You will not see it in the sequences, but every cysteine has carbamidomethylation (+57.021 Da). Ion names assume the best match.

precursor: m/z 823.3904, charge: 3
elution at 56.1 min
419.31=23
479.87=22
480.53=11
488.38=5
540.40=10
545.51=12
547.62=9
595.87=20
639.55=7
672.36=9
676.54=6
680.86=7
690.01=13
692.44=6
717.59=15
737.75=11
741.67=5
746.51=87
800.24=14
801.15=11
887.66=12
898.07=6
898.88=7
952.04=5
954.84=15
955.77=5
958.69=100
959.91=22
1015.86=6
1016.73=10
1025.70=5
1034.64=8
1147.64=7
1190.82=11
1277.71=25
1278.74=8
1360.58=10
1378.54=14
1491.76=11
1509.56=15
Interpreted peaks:
m/z 958.69: y8
m/z 746.51: b15-H2O^2+
m/z 1277.71: b13
m/z 419.31: y3
m/z 479.87: y8^2+
m/z 595.87: y10^2+
m/z 954.84: y17^2+
m/z 1509.56: b15
m/z 717.59: y13^2+
m/z 1378.54: b14
m/z 800.24: b8
m/z 690.01: b14^2+
m/z 887.66: b9 or b18-H2O^2+
m/z 545.51: y9^2+
m/z 1190.82: y22^2+ or y10
m/z 1491.76: b15-H2O
m/z 547.62: y4
m/z 672.36: b7
m/z 1278.74: b13 M+1
m/z 1034.64: b10
m/z 898.88: y16^2+
m/z 639.55: b13^2+
m/z 680.86: b14-H2O^2+
m/z 676.54: y5
m/z 488.38: b5
m/z 952.04: b19-H2O^2+
Candidate: SAAEEALQSFSGVTMPNAEQPFR as its M+1 isotope
How sure: good
Modifications: none
Chemical formula: C106H163N29O37S
Share of listed intensity explained: 79%
Bond coverage: 11 of 22
Order not shown by the fragments: S1-E5, S9-F10, S11-V13, P16-A18, P21-R23

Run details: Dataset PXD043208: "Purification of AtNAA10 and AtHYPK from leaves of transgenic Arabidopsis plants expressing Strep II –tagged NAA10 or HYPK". Sample organism: Arabidopsis thaliana. Conditions of this sample: material: leaf; time: 6 weeks after germination; medium: soil, short-day; extract: Strep-Tactin XT affinity pull-down eluate. Protease: trypsin. Spectra were acquired by CID fragmentation; the instrument was Q Exactive HF. The fragment scans are low resolution (about ±0.5 m/z).